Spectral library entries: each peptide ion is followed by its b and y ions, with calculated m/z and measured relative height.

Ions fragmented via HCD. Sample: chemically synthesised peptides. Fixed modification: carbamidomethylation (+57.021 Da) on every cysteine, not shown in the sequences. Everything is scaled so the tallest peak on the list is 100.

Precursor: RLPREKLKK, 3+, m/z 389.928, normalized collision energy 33
(147.113,34) [y1]
(262.177,6) [b4^2]
(270.192,11) [b2]
(275.208,3) [y2]
(326.698,7) [b5^2]
(388.292,3) [y3]
(390.746,39) [b6^2]
(447.288,30) [b7^2]
(449.795,2) [y7^2]
(511.335,100) [b8^2]
(652.389,7) [b5]

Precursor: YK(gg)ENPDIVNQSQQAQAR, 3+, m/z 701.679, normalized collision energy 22
(136.074,2) [imm Y]
(175.119,6) [y1]
(246.156,16) [y2]
(351.188,2) [y6^2]
(374.215,15) [y3]
(394.704,4) [y7^2]
(406.208,4) [b2]
(431.190,17) [b6^2]
(445.252,20) [y4]
(458.733,6) [y8^2]
(487.733,25) [b7^2]
(515.755,18) [y9^2]
(535.251,3) [b3]
(537.267,14) [b8^2]
(565.289,11) [y10^2]
(573.310,19) [y5]
(594.288,8) [b9^2]
(649.294,11) [b4]
(658.318,19) [b10^2]
(701.833,100) [b11^2]
(727.871,5) [y13^2]
(765.863,5) [b12^2]
(788.401,47) [y7]
(829.892,8) [b13^2]
(861.374,28) [b6]
(865.411,5) [b14^2]
(916.460,18) [y8]
(929.440,7) [b15^2]
(964.958,4) [b16^2]
(974.458,44) [b7]
(1030.502,36) [y9]
(1073.526,29) [b8]
(1129.571,8) [y10]
(1187.569,5) [b9]

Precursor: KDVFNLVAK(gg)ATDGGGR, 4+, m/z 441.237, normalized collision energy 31
(175.119,4) [y1]
(232.140,3) [y2]
(244.129,5) [b2]
(281.633,1) [y6^2]
(289.162,6) [y3]
(302.658,2) [b5^2]
(343.198,14) [b3]
(346.183,41) [y4]
(438.220,27) [y8^2]
(461.210,23) [y5]
(473.739,47) [y9^2]
(490.266,16) [b4]
(523.273,9) [y10^2]
(562.258,40) [y6]
(604.309,31) [b5]
(633.295,100) [y7]
(717.393,36) [b6]
(816.461,1) [b7]
(875.433,5) [y8]
(946.470,3) [y9]

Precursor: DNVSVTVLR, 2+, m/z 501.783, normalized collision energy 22
(175.119,4) [y1]
(230.077,61) [b2]
(288.203,4) [y2]
(329.146,24) [b3]
(387.271,4) [y3]
(416.178,6) [b4]
(488.319,33) [y4]
(587.388,31) [y5]
(674.420,100) [y6]
(773.488,26) [y7]

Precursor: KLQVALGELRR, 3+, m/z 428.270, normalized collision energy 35
(175.119,26) [y1]
(222.656,17) [y3^2]
(242.186,4) [b2]
(315.688,4) [y5^2]
(331.220,2) [y2]
(370.245,2) [b3]
(372.230,8) [y6^2]
(407.748,25) [y7^2]
(444.304,6) [y3]
(457.283,39) [y8^2]
(469.313,2) [b4]
(521.312,89) [y9^2]
(540.350,3) [b5]
(573.347,2) [y4]
(577.854,100) [y10^2]
(630.368,10) [y5]
(743.452,7) [y6]
(814.489,12) [y7]
(913.558,6) [y8]

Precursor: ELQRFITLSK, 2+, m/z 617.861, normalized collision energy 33
(147.113,47) [y1]
(234.145,100) [y2]
(243.134,4) [b2]
(337.685,1) [b5^2]
(347.229,21) [y3]
(394.227,3) [b6^2]
(444.751,9) [b7^2]
(448.277,25) [y4]
(496.798,4) [y8^2]
(501.293,2) [b8^2]
(527.294,8) [b4]
(553.340,14) [y9^2]
(561.361,4) [y5]
(674.362,10) [b5]
(708.429,4) [y6]
(787.446,24) [b6]
(864.530,4) [y7]
(888.494,42) [b7]
(992.589,7) [y8]
(1001.578,44) [b8]
(1088.610,27) [b9]

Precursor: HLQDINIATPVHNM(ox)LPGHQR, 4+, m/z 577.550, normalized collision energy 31
(175.119,10) [y1]
(247.622,3) [b4^2]
(251.150,18) [b2]
(297.659,6) [y5^2]
(303.178,4) [y2]
(304.164,12) [b5^2]
(369.182,5) [y9^3]
(379.209,7) [b3]
(417.727,11) [b7^2]
(434.556,11) [y11^3]
(440.236,3) [y3]
(453.246,2) [b8^2]
(468.238,7) [y12^3]
(484.740,2) [y8^2]
(494.236,57) [b4]
(497.258,9) [y4]
(553.270,33) [y9^2]
(567.627,17) [y15^3]
(594.311,62) [y5]
(602.804,9) [y10^2]
(605.321,7) [y16^3]
(607.320,34) [b5]
(651.330,68) [y11^2]
(670.359,11) [b12^2]
(701.854,46) [y12^2]
(707.395,9) [y6]
(721.363,100) [b6]
(727.381,2) [b13^2]
(737.373,45) [y13^2]
(793.915,11) [y14^2]
(800.899,3) [b14^2]
(834.447,14) [b7]
(850.936,19) [y15^2]
(854.430,6) [y7]
(905.484,7) [b8]
(907.478,5) [y16^2]
(968.473,13) [y8]
(1105.532,6) [y9]
(1301.653,2) [y11]

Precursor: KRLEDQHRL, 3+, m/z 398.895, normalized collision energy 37
(132.102,5) [y1]
(213.135,50) [y3^2]
(285.203,18) [b2]
(288.203,57) [y2]
(425.262,100) [y3]
(527.330,21) [b4]
(553.320,30) [y4]
(642.357,56) [b5]
(668.347,10) [y5]
(797.390,7) [y6]

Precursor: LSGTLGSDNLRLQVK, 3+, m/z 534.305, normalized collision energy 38
(147.113,37) [y1]
(201.123,31) [b2]
(246.181,25) [y2]
(258.145,6) [b3]
(359.193,5) [b4]
(374.240,5) [y3]
(435.780,10) [y7^2]
(487.324,9) [y4]
(493.293,5) [y8^2]
(536.809,13) [y9^2]
(565.320,59) [y10^2]
(621.862,40) [y11^2]
(643.425,11) [y5]
(672.386,6) [y12^2]
(700.896,18) [y13^2]
(744.412,18) [y14^2]
(870.552,27) [y7]
(985.579,21) [y8]
(1072.611,29) [y9]
(1129.632,100) [y10]
(1227.669,2) [b12]
(1242.716,15) [y11]
(1343.764,1) [y12]

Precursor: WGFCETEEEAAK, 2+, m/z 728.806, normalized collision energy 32
(147.113,27) [y1]
(218.150,26) [y2]
(244.108,100) [b2]
(289.187,35) [y3]
(391.176,28) [b3]
(418.230,31) [y4]
(533.721,13) [y9^2]
(547.272,30) [y5]
(551.207,4) [b4]
(607.256,7) [y10^2]
(676.315,27) [y6]
(680.250,3) [b5]
(777.362,71) [y7]
(906.405,57) [y8]
(910.340,2) [b7]
(1039.383,2) [b8]
(1066.436,75) [y9]
(1168.425,2) [b9]
(1213.504,24) [y10]
(1270.526,62) [y11]

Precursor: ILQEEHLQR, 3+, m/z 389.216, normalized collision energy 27
(175.119,21) [y1]
(227.175,14) [b2]
(277.164,21) [y4^2]
(303.178,28) [y2]
(341.685,9) [y5^2]
(406.206,14) [y6^2]
(416.262,37) [y3]
(470.236,44) [y7^2]
(526.778,100) [y8^2]
(553.320,33) [y4]
(682.363,35) [y5]
(750.378,2) [b6]
(811.406,56) [y6]
(939.464,5) [y7]

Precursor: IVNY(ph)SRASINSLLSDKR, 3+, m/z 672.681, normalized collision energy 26
(175.119,3) [y1]
(213.160,19) [b2]
(303.214,17) [y2]
(327.203,2) [b3]
(366.224,1) [y6^2]
(409.740,2) [y7^2]
(418.241,2) [y3]
(466.762,4) [y8^2]
(486.221,2) [b8^2]
(505.273,7) [y4]
(570.232,2) [b4]
(599.784,4) [b10^2]
(618.357,15) [y5]
(643.300,10) [b11^2]
(680.389,2) [y12^2]
(699.842,4) [b12^2]
(723.905,6) [y13^2]
(731.441,4) [y6]
(756.385,2) [b13^2]
(818.473,5) [y7]
(845.420,9) [y14^2]
(857.414,7) [b15^2]
(902.441,100) [y15^2]
(932.516,5) [y8]
(951.975,21) [y16^2]
(971.435,2) [b8]
(1198.562,2) [b10]